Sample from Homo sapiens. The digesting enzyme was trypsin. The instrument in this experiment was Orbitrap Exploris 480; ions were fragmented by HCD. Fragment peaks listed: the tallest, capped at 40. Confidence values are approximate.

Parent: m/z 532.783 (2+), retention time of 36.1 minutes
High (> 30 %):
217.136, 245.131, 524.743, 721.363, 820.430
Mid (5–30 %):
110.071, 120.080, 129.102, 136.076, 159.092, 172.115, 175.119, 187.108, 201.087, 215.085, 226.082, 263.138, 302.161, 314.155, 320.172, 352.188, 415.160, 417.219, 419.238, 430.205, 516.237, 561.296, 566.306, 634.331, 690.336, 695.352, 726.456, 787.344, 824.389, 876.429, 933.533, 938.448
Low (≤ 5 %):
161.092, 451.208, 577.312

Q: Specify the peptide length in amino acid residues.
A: A total of 10 residues.

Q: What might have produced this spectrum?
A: MIVSGSAIMR
Match confidence: 99%

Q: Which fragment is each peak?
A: 175.12 is y1, 419.24 is y3, 577.31 is y5, 634.33 is y6, 721.36 is y7, 820.43 is y8, 245.13 is b2, 217.14 is a2, 187.11 is internal VS